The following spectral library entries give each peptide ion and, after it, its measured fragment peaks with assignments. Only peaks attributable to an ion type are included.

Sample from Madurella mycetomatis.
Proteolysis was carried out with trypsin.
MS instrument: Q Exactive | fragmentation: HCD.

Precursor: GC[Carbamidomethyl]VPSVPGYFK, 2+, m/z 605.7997
147.113;953 y1,
155.081;1457 internal-PG,
157.097;356 internal-PS-CO,
167.082;956 internal-PS-H2O,
185.092;972 internal-PS,
190.065;1315 a2,
197.128;419 internal-VP,
218.059;5322 b2,
266.149;1046 internal-VPS-H2O,
276.169;471 y2-H2O,
284.160;454 internal-VPS,
294.182;1861 y2,
317.127;508 b3,
318.145;3994 internal-PGY,
457.244;555 y3,
465.214;1136 internal-PGYF,
514.267;377 y4,
611.320;9999 y5,
710.384;950 y6,
797.418;744 y7,
894.474;2253 y8
Assignment confidence: very high, 99%

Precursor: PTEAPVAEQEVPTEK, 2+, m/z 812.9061
147.113;908 y1,
169.097;893 internal-AP,
169.132;1539 internal-PV-CO,
171.113;3613 a2,
181.097;4343 b2-H2O,
197.128;1606 internal-PV,
199.107;3337 b2,
201.087;956 internal-EA,
240.098;1448 internal-EQ-H2O,
258.110;1106 internal-EQ,
258.144;1732 y2-H2O,
268.167;838 internal-APV,
302.133;1505 internal-TEA,
310.139;5888 b3-H2O,
328.150;3300 b3,
371.190;1185 a4,
377.202;1379 y3,
397.207;2602 internal-EAPV,
399.187;2651 b4,
456.244;2469 y4-H2O,
458.186;1318 internal-AEQE,
474.256;9999 y4,
525.266;1290 internal-PVAEQ,
573.328;1590 y5,
613.816;948 y11²⁺,
654.304;2861 internal-PVAEQE,
830.428;1728 y7,
1030.503;1930 y9,
1226.623;2490 y11,
1297.658;1385 y12
Assignment confidence: very high, 99%

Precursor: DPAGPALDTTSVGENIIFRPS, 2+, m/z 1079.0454
141.102;1406 internal-PA-CO,
155.081;1374 internal-GP,
169.097;2780 internal-PA,
185.092;1748 a2,
203.103;1091 y2,
213.087;3545 b2,
226.119;4768 internal-PAG,
266.113;1728 b3-H2O,
284.123;1964 b3,
304.176;1500 internal-FR,
341.145;5014 b4,
397.211;3415 internal-PALD,
481.240;1855 a6,
506.271;1549 y4,
509.241;1636 b6,
622.322;2951 b7,
846.478;3032 y7,
975.508;1697 y8,
1032.548;9999 y9,
1131.609;1950 y10,
1218.633;5590 y11,
1319.702;2451 y12,
1420.742;6049 y13,
1518.760;3134 y14-NH3,
1535.748;8603 y14,
1648.853;4431 y15,
1816.918;2961 y17,
1873.957;2632 y18
Assignment confidence: very high, 99%

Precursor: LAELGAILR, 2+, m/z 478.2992
143.118;549 internal-LG-CO,
157.133;6230 a2,
158.092;1030 y1-NH3,
171.113;630 internal-LG,
173.093;721 internal-AE-CO,
175.119;4870 y1,
185.128;6474 b2,
201.087;1648 internal-AE,
215.140;1925 internal-EL-CO,
225.124;698 internal-EL-H2O,
242.149;2502 internal-LGA,
243.133;565 internal-EL,
271.177;2297 y2-NH3,
288.202;1144 y2,
314.170;1424 b3,
355.234;498 internal-LGAI,
371.192;1055 internal-AELG,
401.285;1039 y3,
472.322;1770 y4,
512.317;682 y5-NH3,
529.345;9999 y5,
642.429;6850 y6,
753.461;1416 y7-H2O,
771.472;6401 y7,
842.506;5366 y8
Assignment confidence: very high, 99%